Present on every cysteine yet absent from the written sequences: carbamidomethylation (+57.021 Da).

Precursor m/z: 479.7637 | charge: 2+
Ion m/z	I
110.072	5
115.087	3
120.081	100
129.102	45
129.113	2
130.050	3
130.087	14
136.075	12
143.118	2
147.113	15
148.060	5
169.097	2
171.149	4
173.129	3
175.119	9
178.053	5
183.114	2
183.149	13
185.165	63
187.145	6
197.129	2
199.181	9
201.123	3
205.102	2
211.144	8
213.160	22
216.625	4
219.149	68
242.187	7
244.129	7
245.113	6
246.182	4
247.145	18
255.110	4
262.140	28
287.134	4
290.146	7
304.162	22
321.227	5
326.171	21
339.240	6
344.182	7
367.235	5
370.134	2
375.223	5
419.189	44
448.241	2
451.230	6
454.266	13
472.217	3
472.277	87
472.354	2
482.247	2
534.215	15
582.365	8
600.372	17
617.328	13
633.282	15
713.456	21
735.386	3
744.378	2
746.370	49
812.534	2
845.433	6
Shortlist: {"IVLVDDRE": "99%"}
Modifications: none
Error: -0.3 ppm
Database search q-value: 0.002
Protein match: Phosphoribosylformylglycinamidine synthase (Pfas, Q5SUR0)
Location: 598-605
Observed mass: 957.513 Da
Peptide ends: one end was not made by the enzyme
Order taken from the database: none
Peak identities:
- y1, 148.060
- y2, 304.162
- y3, 419.189
- y4, 534.215
- y5, 633.282
- y6, 746.370
- y7, 845.433
- b2, 213.160
- y1-H2O, 130.050
- y2-NH3, 287.134
- a2, 185.165
- immonium R, 129.113

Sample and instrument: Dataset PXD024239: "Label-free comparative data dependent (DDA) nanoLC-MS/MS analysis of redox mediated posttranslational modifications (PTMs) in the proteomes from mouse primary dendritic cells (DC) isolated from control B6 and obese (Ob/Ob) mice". The sample was taken from Mus musculus. Digestion protease: trypsin. Instrument of acquisition: Q Exactive HF.